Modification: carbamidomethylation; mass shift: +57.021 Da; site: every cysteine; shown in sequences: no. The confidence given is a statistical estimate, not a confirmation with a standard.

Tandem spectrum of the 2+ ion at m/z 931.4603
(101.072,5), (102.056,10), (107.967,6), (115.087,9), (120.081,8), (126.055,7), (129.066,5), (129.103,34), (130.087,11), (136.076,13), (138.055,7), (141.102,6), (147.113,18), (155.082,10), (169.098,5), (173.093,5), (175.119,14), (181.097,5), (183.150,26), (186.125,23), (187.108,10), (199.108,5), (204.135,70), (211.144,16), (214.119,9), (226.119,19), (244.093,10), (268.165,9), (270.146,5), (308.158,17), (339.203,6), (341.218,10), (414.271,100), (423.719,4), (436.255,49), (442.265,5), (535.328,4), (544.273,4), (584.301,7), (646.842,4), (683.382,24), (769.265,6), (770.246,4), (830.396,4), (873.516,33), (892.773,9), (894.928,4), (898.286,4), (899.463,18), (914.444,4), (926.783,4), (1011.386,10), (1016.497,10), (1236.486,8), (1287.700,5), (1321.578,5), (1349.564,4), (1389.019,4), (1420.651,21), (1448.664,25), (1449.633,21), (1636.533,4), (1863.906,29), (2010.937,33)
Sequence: ATNESEDEIPQLVPIGK with a sodium ion in place of a proton (+21.982 Da) (unlocalised)
ID confidence: probable
Other possibilities: none
Organism: Homo sapiens
Measured neutral mass: 1860.906 Da
Peak identities:
(101.072,5) = imm Q, (102.056,10) = imm E, (107.967,6) = ?, (115.087,9) = ?, (120.081,8) = ?, (126.055,7) = ?, (129.066,5) = ?, (129.103,34) = y1-H2O, (130.087,11) = y1-NH3, (136.076,13) = ?, (138.055,7) = ?, (141.102,6) = ?, (147.113,18) = y1, (155.082,10) = b2-H2O, (169.098,5) = ?, (173.093,5) = b2, (175.119,14) = ?, (181.097,5) = ?, (183.150,26) = ?, (186.125,23) = y2-H2O, (187.108,10) = y2-NH3, (199.108,5) = ?, (204.135,70) = y2, (211.144,16) = ?, (214.119,9) = ?, (226.119,19) = ?, (244.093,10) = ?, (268.165,9) = int(PIG), (270.146,5) = ?, (308.158,17) = ?, (339.203,6) = int(IPQ), (341.218,10) = int(QLV), (414.271,100) = y4, (423.719,4) = ?, (436.255,49) = ?, (442.265,5) = ?, (535.328,4) = int(PQLVP), (544.273,4) = ?, (584.301,7) = ?, (646.842,4) = ?, (683.382,24) = ?, (769.265,6) = b7, (770.246,4) = ?, (830.396,4) = ?, (873.516,33) = ?, (892.773,9) = ?, (894.928,4) = ?, (898.286,4) = ?, (899.463,18) = ?, (914.444,4) = ?, (926.783,4) = ?, (1011.386,10) = b9, (1016.497,10) = ?, (1236.486,8) = b11, (1287.700,5) = ?, (1321.578,5) = ?, (1349.564,4) = b12, (1389.019,4) = ?, (1420.651,21) = a13, (1448.664,25) = b13, (1449.633,21) = ?, (1636.533,4) = ?, (1863.906,29) = ?, (2010.937,33) = ?

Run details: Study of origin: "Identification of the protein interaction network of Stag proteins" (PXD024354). The biological source of the sample is Homo sapiens. The study maps chromatin-bound STAG1 (SA1) interaction partners in HCT116 cells with and without acute auxin-induced RAD21 (cohesin) degradation. SA1 immunoprecipitations from untreated, auxin-treated, control siRNA and SA1 siRNA cells, plus IgG mock pulldowns, were compared by label-free quantification in three biological replicates. Recorded for this sample: strain: HCT116 RAD21-mAID-mClover OsTIR1; material: chromatin-bound protein immunoprecipitate. Digestion protease: trypsin. Instrument for these spectra: Q Exactive. Fragments with a clear isotope pattern were recalculated as singly charged ions.